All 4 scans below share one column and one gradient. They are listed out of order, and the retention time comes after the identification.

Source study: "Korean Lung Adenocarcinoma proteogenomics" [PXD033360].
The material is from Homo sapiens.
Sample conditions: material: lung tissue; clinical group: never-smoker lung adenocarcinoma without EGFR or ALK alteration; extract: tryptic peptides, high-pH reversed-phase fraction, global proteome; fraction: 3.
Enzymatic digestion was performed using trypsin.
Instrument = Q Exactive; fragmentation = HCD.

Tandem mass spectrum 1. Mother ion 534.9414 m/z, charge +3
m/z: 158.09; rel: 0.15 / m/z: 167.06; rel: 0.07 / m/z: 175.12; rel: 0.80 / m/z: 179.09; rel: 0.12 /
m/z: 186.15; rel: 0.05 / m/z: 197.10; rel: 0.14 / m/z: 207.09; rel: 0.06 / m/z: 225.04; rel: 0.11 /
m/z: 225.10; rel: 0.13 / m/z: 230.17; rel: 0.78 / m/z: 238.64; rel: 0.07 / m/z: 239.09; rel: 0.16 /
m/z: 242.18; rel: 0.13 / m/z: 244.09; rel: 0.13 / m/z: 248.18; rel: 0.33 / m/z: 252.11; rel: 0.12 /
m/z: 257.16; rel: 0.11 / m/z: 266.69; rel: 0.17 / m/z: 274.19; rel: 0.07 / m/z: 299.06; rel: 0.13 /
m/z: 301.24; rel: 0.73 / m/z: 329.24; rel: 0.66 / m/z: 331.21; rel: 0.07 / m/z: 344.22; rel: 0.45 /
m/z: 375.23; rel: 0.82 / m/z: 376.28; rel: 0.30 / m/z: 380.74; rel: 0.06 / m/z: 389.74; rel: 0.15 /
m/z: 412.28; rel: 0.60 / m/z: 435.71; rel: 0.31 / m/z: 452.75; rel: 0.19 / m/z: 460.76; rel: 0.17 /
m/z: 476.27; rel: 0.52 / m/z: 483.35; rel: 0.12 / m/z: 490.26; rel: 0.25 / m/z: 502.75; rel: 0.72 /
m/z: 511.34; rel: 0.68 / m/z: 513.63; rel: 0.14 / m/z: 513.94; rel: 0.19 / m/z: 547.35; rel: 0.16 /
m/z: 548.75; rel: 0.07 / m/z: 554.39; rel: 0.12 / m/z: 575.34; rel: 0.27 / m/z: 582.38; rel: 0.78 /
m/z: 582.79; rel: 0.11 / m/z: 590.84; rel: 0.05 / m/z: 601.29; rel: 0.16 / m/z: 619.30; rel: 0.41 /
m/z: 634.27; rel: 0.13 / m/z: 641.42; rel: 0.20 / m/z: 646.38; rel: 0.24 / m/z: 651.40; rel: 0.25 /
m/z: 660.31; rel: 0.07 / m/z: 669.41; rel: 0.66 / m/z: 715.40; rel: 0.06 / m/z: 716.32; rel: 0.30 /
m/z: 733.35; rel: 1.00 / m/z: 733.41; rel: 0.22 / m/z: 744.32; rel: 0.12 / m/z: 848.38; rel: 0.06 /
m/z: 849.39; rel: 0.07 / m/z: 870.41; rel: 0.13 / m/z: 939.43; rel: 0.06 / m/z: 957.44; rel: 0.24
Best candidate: [+229.1629]-VM[+15.9949]VASHNEDTVR (firm)
Identified fragments:
m/z: 158.09; rel: 0.15; ion: y1-NH3 / m/z: 167.06; rel: 0.07; ion: unknown / m/z: 175.12; rel: 0.80; ion: y1 / m/z: 179.09; rel: 0.12; ion: unknown /
m/z: 186.15; rel: 0.05; ion: unknown / m/z: 197.10; rel: 0.14; ion: int(SH-CO) / m/z: 207.09; rel: 0.06; ion: int(SH-H2O) / m/z: 225.04; rel: 0.11; ion: unknown /
m/z: 225.10; rel: 0.13; ion: int(SH) / m/z: 230.17; rel: 0.78; ion: whole tag / m/z: 238.64; rel: 0.07; ion: unknown / m/z: 239.09; rel: 0.16; ion: unknown /
m/z: 242.18; rel: 0.13; ion: unknown / m/z: 244.09; rel: 0.13; ion: int(NE) / m/z: 248.18; rel: 0.33; ion: unknown / m/z: 252.11; rel: 0.12; ion: int(HN) /
m/z: 257.16; rel: 0.11; ion: y2-NH3 / m/z: 266.69; rel: 0.17; ion: unknown / m/z: 274.19; rel: 0.07; ion: y2 / m/z: 299.06; rel: 0.13; ion: unknown /
m/z: 301.24; rel: 0.73; ion: a1 / m/z: 329.24; rel: 0.66; ion: b1 / m/z: 331.21; rel: 0.07; ion: unknown / m/z: 344.22; rel: 0.45; ion: unknown /
m/z: 375.23; rel: 0.82; ion: y3 / m/z: 376.28; rel: 0.30; ion: unknown / m/z: 380.74; rel: 0.06; ion: unknown / m/z: 389.74; rel: 0.15; ion: unknown /
m/z: 412.28; rel: 0.60; ion: b2-CH4SO / m/z: 435.71; rel: 0.31; ion: y7²⁺ / m/z: 452.75; rel: 0.19; ion: unknown / m/z: 460.76; rel: 0.17; ion: unknown /
m/z: 476.27; rel: 0.52; ion: b2 / m/z: 483.35; rel: 0.12; ion: unknown / m/z: 490.26; rel: 0.25; ion: y4 / m/z: 502.75; rel: 0.72; ion: unknown /
m/z: 511.34; rel: 0.68; ion: b3-CH4SO / m/z: 513.63; rel: 0.14; ion: unknown / m/z: 513.94; rel: 0.19; ion: unknown / m/z: 547.35; rel: 0.16; ion: a3 /
m/z: 548.75; rel: 0.07; ion: unknown / m/z: 554.39; rel: 0.12; ion: unknown / m/z: 575.34; rel: 0.27; ion: b3 / m/z: 582.38; rel: 0.78; ion: b4-CH4SO /
m/z: 582.79; rel: 0.11; ion: unknown / m/z: 590.84; rel: 0.05; ion: unknown / m/z: 601.29; rel: 0.16; ion: y5-H2O / m/z: 619.30; rel: 0.41; ion: y5 /
m/z: 634.27; rel: 0.13; ion: unknown / m/z: 641.42; rel: 0.20; ion: unknown / m/z: 646.38; rel: 0.24; ion: b4 / m/z: 651.40; rel: 0.25; ion: unknown /
m/z: 660.31; rel: 0.07; ion: unknown / m/z: 669.41; rel: 0.66; ion: b5-CH4SO / m/z: 715.40; rel: 0.06; ion: b5-H2O / m/z: 716.32; rel: 0.30; ion: y6-NH3 /
m/z: 733.35; rel: 1.00; ion: y6 / m/z: 733.41; rel: 0.22; ion: b5 / m/z: 744.32; rel: 0.12; ion: unknown / m/z: 848.38; rel: 0.06; ion: unknown /
m/z: 849.39; rel: 0.07; ion: unknown / m/z: 870.41; rel: 0.13; ion: y7 / m/z: 939.43; rel: 0.06; ion: y8-H2O / m/z: 957.44; rel: 0.24; ion: y8
Recorded at 74.3 min

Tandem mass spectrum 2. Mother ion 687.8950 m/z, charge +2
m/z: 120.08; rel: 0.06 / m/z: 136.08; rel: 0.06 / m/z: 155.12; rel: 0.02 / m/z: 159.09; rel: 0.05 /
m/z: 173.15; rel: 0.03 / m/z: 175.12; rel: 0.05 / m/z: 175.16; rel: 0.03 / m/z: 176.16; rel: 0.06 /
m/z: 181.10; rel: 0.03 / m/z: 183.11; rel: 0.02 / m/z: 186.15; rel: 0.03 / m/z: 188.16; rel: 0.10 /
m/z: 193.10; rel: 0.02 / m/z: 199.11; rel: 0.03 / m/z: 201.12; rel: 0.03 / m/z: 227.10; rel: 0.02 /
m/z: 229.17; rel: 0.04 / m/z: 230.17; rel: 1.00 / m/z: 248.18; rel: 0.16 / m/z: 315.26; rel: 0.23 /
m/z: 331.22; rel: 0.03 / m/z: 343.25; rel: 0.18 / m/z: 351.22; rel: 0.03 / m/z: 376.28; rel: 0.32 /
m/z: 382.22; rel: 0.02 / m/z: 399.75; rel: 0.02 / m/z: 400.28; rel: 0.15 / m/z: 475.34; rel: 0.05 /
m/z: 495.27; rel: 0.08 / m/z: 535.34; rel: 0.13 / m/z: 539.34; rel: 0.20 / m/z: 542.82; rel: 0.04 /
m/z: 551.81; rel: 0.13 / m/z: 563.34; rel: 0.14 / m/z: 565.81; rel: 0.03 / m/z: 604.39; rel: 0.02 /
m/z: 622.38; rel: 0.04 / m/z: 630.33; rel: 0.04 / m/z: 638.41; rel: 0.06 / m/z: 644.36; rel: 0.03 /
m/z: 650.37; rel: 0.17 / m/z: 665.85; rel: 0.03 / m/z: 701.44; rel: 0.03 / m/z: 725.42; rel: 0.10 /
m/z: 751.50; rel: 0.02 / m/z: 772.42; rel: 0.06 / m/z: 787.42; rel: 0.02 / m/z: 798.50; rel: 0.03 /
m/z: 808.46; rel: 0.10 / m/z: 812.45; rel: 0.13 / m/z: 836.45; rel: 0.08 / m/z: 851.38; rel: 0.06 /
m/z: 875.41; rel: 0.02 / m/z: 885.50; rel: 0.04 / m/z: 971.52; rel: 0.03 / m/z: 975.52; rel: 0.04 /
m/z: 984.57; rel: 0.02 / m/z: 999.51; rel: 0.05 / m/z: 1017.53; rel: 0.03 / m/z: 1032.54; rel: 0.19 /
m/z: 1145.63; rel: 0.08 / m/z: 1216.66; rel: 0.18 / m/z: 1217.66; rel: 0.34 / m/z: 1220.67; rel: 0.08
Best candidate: [+229.1629]-IGYSWYK[+229.1629] (firm)
Identified fragments:
m/z: 120.08; rel: 0.06; ion: unknown / m/z: 136.08; rel: 0.06; ion: imm(Y) / m/z: 155.12; rel: 0.02; ion: unknown / m/z: 159.09; rel: 0.05; ion: imm(W) /
m/z: 173.15; rel: 0.03; ion: unknown / m/z: 175.12; rel: 0.05; ion: unknown / m/z: 175.16; rel: 0.03; ion: unknown / m/z: 176.16; rel: 0.06; ion: unknown /
m/z: 181.10; rel: 0.03; ion: unknown / m/z: 183.11; rel: 0.02; ion: unknown / m/z: 186.15; rel: 0.03; ion: unknown / m/z: 188.16; rel: 0.10; ion: unknown /
m/z: 193.10; rel: 0.02; ion: unknown / m/z: 199.11; rel: 0.03; ion: unknown / m/z: 201.12; rel: 0.03; ion: unknown / m/z: 227.10; rel: 0.02; ion: unknown /
m/z: 229.17; rel: 0.04; ion: unknown / m/z: 230.17; rel: 1.00; ion: whole tag / m/z: 248.18; rel: 0.16; ion: unknown / m/z: 315.26; rel: 0.23; ion: a1 /
m/z: 331.22; rel: 0.03; ion: unknown / m/z: 343.25; rel: 0.18; ion: b1 / m/z: 351.22; rel: 0.03; ion: unknown / m/z: 376.28; rel: 0.32; ion: y1 /
m/z: 382.22; rel: 0.02; ion: unknown / m/z: 399.75; rel: 0.02; ion: unknown / m/z: 400.28; rel: 0.15; ion: b2 / m/z: 475.34; rel: 0.05; ion: unknown /
m/z: 495.27; rel: 0.08; ion: unknown / m/z: 535.34; rel: 0.13; ion: a3 / m/z: 539.34; rel: 0.20; ion: y2 / m/z: 542.82; rel: 0.04; ion: unknown /
m/z: 551.81; rel: 0.13; ion: unknown / m/z: 563.34; rel: 0.14; ion: b3 / m/z: 565.81; rel: 0.03; ion: unknown / m/z: 604.39; rel: 0.02; ion: unknown /
m/z: 622.38; rel: 0.04; ion: a4 / m/z: 630.33; rel: 0.04; ion: unknown / m/z: 638.41; rel: 0.06; ion: unknown / m/z: 644.36; rel: 0.03; ion: unknown /
m/z: 650.37; rel: 0.17; ion: b4 / m/z: 665.85; rel: 0.03; ion: unknown / m/z: 701.44; rel: 0.03; ion: unknown / m/z: 725.42; rel: 0.10; ion: y3 /
m/z: 751.50; rel: 0.02; ion: unknown / m/z: 772.42; rel: 0.06; ion: unknown / m/z: 787.42; rel: 0.02; ion: unknown / m/z: 798.50; rel: 0.03; ion: unknown /
m/z: 808.46; rel: 0.10; ion: a5 / m/z: 812.45; rel: 0.13; ion: y4 / m/z: 836.45; rel: 0.08; ion: b5 / m/z: 851.38; rel: 0.06; ion: unknown /
m/z: 875.41; rel: 0.02; ion: unknown / m/z: 885.50; rel: 0.04; ion: unknown / m/z: 971.52; rel: 0.03; ion: a6 / m/z: 975.52; rel: 0.04; ion: y5 /
m/z: 984.57; rel: 0.02; ion: unknown / m/z: 999.51; rel: 0.05; ion: b6 / m/z: 1017.53; rel: 0.03; ion: unknown / m/z: 1032.54; rel: 0.19; ion: y6 /
m/z: 1145.63; rel: 0.08; ion: unknown / m/z: 1216.66; rel: 0.18; ion: unknown / m/z: 1217.66; rel: 0.34; ion: unknown / m/z: 1220.67; rel: 0.08; ion: unknown
Recorded at 145.3 min

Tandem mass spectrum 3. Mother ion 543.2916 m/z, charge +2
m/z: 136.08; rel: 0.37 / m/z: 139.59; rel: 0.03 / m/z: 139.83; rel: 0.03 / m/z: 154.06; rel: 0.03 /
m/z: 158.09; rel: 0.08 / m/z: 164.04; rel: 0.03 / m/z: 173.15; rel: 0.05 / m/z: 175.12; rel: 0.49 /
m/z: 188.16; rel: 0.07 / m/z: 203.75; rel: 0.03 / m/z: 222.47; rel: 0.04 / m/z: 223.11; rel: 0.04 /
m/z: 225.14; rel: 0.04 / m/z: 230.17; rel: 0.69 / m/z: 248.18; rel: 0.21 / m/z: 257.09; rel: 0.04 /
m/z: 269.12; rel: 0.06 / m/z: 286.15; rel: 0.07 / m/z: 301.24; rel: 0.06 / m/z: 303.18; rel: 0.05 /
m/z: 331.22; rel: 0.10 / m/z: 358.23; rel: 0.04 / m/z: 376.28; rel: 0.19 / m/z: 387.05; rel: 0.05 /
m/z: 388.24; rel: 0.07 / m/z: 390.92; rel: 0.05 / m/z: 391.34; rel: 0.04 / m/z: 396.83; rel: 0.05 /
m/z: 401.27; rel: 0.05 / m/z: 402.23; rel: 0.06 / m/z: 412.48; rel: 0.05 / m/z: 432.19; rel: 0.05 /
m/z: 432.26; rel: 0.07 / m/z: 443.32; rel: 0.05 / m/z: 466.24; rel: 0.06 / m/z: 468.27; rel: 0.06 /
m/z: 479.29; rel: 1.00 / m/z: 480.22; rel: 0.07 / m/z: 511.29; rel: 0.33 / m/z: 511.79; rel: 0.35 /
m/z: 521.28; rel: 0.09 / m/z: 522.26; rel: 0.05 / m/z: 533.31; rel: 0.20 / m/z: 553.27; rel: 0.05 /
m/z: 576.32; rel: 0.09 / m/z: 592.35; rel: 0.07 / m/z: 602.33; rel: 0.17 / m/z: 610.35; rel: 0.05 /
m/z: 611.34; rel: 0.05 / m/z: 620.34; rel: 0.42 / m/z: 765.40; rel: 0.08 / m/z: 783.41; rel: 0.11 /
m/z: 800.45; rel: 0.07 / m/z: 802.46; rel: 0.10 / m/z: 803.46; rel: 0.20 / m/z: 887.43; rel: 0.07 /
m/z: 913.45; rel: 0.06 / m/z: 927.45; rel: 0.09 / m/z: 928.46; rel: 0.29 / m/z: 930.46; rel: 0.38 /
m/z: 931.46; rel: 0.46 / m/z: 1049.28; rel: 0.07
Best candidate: [+229.1629]-TTTSYQR (firm)
Identified fragments:
m/z: 136.08; rel: 0.37; ion: imm(Y) / m/z: 139.59; rel: 0.03; ion: unknown / m/z: 139.83; rel: 0.03; ion: unknown / m/z: 154.06; rel: 0.03; ion: unknown /
m/z: 158.09; rel: 0.08; ion: y1-NH3 / m/z: 164.04; rel: 0.03; ion: unknown / m/z: 173.15; rel: 0.05; ion: unknown / m/z: 175.12; rel: 0.49; ion: y1 /
m/z: 188.16; rel: 0.07; ion: unknown / m/z: 203.75; rel: 0.03; ion: unknown / m/z: 222.47; rel: 0.04; ion: unknown / m/z: 223.11; rel: 0.04; ion: unknown /
m/z: 225.14; rel: 0.04; ion: unknown / m/z: 230.17; rel: 0.69; ion: whole tag / m/z: 248.18; rel: 0.21; ion: unknown / m/z: 257.09; rel: 0.04; ion: unknown /
m/z: 269.12; rel: 0.06; ion: unknown / m/z: 286.15; rel: 0.07; ion: y2-NH3 / m/z: 301.24; rel: 0.06; ion: unknown / m/z: 303.18; rel: 0.05; ion: y2 /
m/z: 331.22; rel: 0.10; ion: b1 / m/z: 358.23; rel: 0.04; ion: unknown / m/z: 376.28; rel: 0.19; ion: unknown / m/z: 387.05; rel: 0.05; ion: unknown /
m/z: 388.24; rel: 0.07; ion: unknown / m/z: 390.92; rel: 0.05; ion: unknown / m/z: 391.34; rel: 0.04; ion: unknown / m/z: 396.83; rel: 0.05; ion: unknown /
m/z: 401.27; rel: 0.05; ion: unknown / m/z: 402.23; rel: 0.06; ion: unknown / m/z: 412.48; rel: 0.05; ion: unknown / m/z: 432.19; rel: 0.05; ion: unknown /
m/z: 432.26; rel: 0.07; ion: b2 / m/z: 443.32; rel: 0.05; ion: unknown / m/z: 466.24; rel: 0.06; ion: y3 / m/z: 468.27; rel: 0.06; ion: unknown /
m/z: 479.29; rel: 1.00; ion: unknown / m/z: 480.22; rel: 0.07; ion: unknown / m/z: 511.29; rel: 0.33; ion: unknown / m/z: 511.79; rel: 0.35; ion: unknown /
m/z: 521.28; rel: 0.09; ion: unknown / m/z: 522.26; rel: 0.05; ion: unknown / m/z: 533.31; rel: 0.20; ion: b3 / m/z: 553.27; rel: 0.05; ion: y4 /
m/z: 576.32; rel: 0.09; ion: unknown / m/z: 592.35; rel: 0.07; ion: a4 / m/z: 602.33; rel: 0.17; ion: b4-H2O / m/z: 610.35; rel: 0.05; ion: unknown /
m/z: 611.34; rel: 0.05; ion: unknown / m/z: 620.34; rel: 0.42; ion: b4 / m/z: 765.40; rel: 0.08; ion: b5-H2O / m/z: 783.41; rel: 0.11; ion: b5 /
m/z: 800.45; rel: 0.07; ion: unknown / m/z: 802.46; rel: 0.10; ion: unknown / m/z: 803.46; rel: 0.20; ion: unknown / m/z: 887.43; rel: 0.07; ion: unknown /
m/z: 913.45; rel: 0.06; ion: unknown / m/z: 927.45; rel: 0.09; ion: unknown / m/z: 928.46; rel: 0.29; ion: unknown / m/z: 930.46; rel: 0.38; ion: unknown /
m/z: 931.46; rel: 0.46; ion: unknown / m/z: 1049.28; rel: 0.07; ion: unknown
Recorded at 63.6 min

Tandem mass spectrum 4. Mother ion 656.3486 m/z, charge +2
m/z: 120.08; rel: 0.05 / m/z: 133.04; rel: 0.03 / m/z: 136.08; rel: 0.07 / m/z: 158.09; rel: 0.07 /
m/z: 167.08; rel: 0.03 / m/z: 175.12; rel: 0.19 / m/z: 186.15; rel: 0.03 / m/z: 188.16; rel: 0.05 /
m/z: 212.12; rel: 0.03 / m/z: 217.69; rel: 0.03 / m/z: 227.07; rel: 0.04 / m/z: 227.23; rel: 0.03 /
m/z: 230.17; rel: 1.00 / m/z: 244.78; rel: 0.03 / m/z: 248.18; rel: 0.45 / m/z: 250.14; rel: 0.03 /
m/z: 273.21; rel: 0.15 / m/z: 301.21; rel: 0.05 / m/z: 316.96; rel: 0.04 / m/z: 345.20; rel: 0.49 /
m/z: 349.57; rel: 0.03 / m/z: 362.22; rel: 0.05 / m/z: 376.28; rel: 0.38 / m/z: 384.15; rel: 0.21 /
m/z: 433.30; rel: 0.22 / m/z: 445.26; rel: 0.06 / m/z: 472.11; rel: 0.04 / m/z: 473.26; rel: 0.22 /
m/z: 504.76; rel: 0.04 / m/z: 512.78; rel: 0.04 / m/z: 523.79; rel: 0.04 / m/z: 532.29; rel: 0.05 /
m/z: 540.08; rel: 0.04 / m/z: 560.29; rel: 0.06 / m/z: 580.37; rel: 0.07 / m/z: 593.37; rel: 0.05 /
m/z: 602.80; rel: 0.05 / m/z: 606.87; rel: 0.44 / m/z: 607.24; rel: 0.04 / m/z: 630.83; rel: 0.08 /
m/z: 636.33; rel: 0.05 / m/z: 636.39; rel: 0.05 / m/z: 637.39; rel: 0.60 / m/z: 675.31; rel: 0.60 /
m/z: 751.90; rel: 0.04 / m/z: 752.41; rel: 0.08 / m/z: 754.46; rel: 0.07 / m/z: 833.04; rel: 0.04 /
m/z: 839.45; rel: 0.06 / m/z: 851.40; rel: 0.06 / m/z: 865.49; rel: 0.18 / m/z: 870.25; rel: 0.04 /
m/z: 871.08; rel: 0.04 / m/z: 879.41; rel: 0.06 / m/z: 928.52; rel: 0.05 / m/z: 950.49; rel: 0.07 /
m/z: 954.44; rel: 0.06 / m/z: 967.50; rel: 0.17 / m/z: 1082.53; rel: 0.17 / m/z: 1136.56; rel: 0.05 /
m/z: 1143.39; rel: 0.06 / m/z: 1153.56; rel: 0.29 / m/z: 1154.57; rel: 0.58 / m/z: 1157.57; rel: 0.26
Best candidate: [+229.1629]-DQSDGFGK[+229.1629] (firm)
Identified fragments:
m/z: 120.08; rel: 0.05; ion: imm(F) / m/z: 133.04; rel: 0.03; ion: unknown / m/z: 136.08; rel: 0.07; ion: unknown / m/z: 158.09; rel: 0.07; ion: unknown /
m/z: 167.08; rel: 0.03; ion: unknown / m/z: 175.12; rel: 0.19; ion: unknown / m/z: 186.15; rel: 0.03; ion: unknown / m/z: 188.16; rel: 0.05; ion: unknown /
m/z: 212.12; rel: 0.03; ion: unknown / m/z: 217.69; rel: 0.03; ion: unknown / m/z: 227.07; rel: 0.04; ion: unknown / m/z: 227.23; rel: 0.03; ion: unknown /
m/z: 230.17; rel: 1.00; ion: whole tag / m/z: 244.78; rel: 0.03; ion: unknown / m/z: 248.18; rel: 0.45; ion: unknown / m/z: 250.14; rel: 0.03; ion: unknown /
m/z: 273.21; rel: 0.15; ion: unknown / m/z: 301.21; rel: 0.05; ion: unknown / m/z: 316.96; rel: 0.04; ion: unknown / m/z: 345.20; rel: 0.49; ion: b1 /
m/z: 349.57; rel: 0.03; ion: unknown / m/z: 362.22; rel: 0.05; ion: unknown / m/z: 376.28; rel: 0.38; ion: y1 / m/z: 384.15; rel: 0.21; ion: unknown /
m/z: 433.30; rel: 0.22; ion: y2 / m/z: 445.26; rel: 0.06; ion: a2 / m/z: 472.11; rel: 0.04; ion: unknown / m/z: 473.26; rel: 0.22; ion: b2 /
m/z: 504.76; rel: 0.04; ion: unknown / m/z: 512.78; rel: 0.04; ion: unknown / m/z: 523.79; rel: 0.04; ion: unknown / m/z: 532.29; rel: 0.05; ion: a3 /
m/z: 540.08; rel: 0.04; ion: unknown / m/z: 560.29; rel: 0.06; ion: b3 / m/z: 580.37; rel: 0.07; ion: y3 / m/z: 593.37; rel: 0.05; ion: unknown /
m/z: 602.80; rel: 0.05; ion: unknown / m/z: 606.87; rel: 0.44; ion: unknown / m/z: 607.24; rel: 0.04; ion: unknown / m/z: 630.83; rel: 0.08; ion: unknown /
m/z: 636.33; rel: 0.05; ion: unknown / m/z: 636.39; rel: 0.05; ion: unknown / m/z: 637.39; rel: 0.60; ion: y4 / m/z: 675.31; rel: 0.60; ion: b4 /
m/z: 751.90; rel: 0.04; ion: unknown / m/z: 752.41; rel: 0.08; ion: y5 / m/z: 754.46; rel: 0.07; ion: unknown / m/z: 833.04; rel: 0.04; ion: unknown /
m/z: 839.45; rel: 0.06; ion: y6 / m/z: 851.40; rel: 0.06; ion: a6 / m/z: 865.49; rel: 0.18; ion: unknown / m/z: 870.25; rel: 0.04; ion: unknown /
m/z: 871.08; rel: 0.04; ion: unknown / m/z: 879.41; rel: 0.06; ion: b6 / m/z: 928.52; rel: 0.05; ion: unknown / m/z: 950.49; rel: 0.07; ion: y7-NH3 /
m/z: 954.44; rel: 0.06; ion: unknown / m/z: 967.50; rel: 0.17; ion: y7 / m/z: 1082.53; rel: 0.17; ion: unknown / m/z: 1136.56; rel: 0.05; ion: unknown /
m/z: 1143.39; rel: 0.06; ion: unknown / m/z: 1153.56; rel: 0.29; ion: unknown / m/z: 1154.57; rel: 0.58; ion: unknown / m/z: 1157.57; rel: 0.26; ion: unknown
Recorded at 98.1 min